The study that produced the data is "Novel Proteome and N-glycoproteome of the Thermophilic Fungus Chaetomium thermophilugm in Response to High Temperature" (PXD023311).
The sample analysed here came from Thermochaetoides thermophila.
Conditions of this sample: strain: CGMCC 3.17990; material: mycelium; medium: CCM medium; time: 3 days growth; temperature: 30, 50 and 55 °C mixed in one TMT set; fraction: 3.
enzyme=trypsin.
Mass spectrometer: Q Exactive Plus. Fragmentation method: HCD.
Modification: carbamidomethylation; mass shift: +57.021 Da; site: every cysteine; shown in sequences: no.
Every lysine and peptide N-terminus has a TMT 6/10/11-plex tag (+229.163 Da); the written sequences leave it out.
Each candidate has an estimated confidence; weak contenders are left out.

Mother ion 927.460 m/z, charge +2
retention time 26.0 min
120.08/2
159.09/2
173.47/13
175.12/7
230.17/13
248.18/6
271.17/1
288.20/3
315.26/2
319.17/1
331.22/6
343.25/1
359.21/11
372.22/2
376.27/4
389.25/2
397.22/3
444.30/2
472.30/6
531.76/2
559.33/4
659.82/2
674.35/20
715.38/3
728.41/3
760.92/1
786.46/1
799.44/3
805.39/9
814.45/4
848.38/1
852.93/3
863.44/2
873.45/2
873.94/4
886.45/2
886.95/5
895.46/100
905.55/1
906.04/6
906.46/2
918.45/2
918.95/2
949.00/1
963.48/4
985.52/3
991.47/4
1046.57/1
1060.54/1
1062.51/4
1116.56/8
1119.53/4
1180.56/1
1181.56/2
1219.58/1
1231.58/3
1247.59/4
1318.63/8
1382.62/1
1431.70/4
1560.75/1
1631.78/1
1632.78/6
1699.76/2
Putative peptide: EISDMWAGQAM(+15.99)TLR
Confidence in the match: high, 99%
Modifications: oxidation on M11
Bond coverage: 13 of 13
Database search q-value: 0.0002
Observed mass: 1852.905 Da
Order taken from the database: none
Fragment annotation: 159.09: imm(W); 175.12: y1+; 230.17: cleaved tag; 271.17: y2-NH3+; 288.20: y2+; 331.22: a1+; 359.21: b1+; 372.22: y3-NH3+; 389.25: y3+; 444.30: a2+; 472.30: b2+; 559.33: b3+; 674.35: b4+; 728.41: y7-CH4SO+; 799.44: y8-CH4SO+; 805.39: b5+; 863.44: y8+; 895.46: precursor-CH4SO++; 918.45: precursor-H2O++; 918.95: precursor-H2O++ isotope; 963.48: a6+; 985.52: y9-CH4SO+; 991.47: b6+; 1062.51: b7+; 1116.56: y10-CH4SO+; 1119.53: b8+; 1180.56: y10+; 1181.56: y10+ isotope; 1231.58: y11-CH4SO+; 1247.59: b9+; 1318.63: b10+; 1382.62: y12+; 1431.70: y13-CH4SO+